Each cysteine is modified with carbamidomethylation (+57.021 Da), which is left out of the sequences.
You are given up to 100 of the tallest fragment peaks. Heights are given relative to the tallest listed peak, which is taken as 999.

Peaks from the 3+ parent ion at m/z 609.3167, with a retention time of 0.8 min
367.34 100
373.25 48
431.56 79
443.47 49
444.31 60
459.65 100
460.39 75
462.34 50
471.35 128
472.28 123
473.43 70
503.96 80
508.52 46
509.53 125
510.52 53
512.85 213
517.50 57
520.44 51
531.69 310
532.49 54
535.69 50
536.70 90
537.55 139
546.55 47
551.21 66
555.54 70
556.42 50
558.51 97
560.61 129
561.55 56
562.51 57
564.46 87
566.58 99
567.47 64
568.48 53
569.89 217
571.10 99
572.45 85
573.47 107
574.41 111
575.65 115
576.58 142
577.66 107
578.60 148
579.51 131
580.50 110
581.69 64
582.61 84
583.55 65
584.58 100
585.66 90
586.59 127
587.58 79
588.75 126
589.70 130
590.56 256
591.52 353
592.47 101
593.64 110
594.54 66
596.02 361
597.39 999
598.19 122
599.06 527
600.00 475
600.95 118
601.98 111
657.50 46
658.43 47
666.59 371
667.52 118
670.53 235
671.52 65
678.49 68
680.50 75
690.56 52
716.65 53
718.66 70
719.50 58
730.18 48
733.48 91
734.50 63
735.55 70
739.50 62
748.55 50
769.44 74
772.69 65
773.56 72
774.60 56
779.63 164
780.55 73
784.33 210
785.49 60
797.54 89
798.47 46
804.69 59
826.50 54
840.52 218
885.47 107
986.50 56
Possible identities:
1. HYQPQDATTNPSLLLK, high, 98%
PTMs: none; Formula: C81H128N22O26; Theoretical neutral mass: 1824.9370 Da; Precursor error: -4.8 ppm; Bond coverage: 5 of 15; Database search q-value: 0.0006; Observed mass: 1824.928 Da
Identified fragments:
373.25: y3
471.35: b8++
573.47: y5
670.53: y6
671.52: y6 M+1
769.44: b6
784.33: b14++ or y7
840.52: b7 or b15++
885.47: y8

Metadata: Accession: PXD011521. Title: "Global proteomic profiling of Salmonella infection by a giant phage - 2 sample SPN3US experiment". The protease used was trypsin. Analysis was carried out on LTQ Orbitrap Velos. Fragment m/z values are accurate only to about 0.5.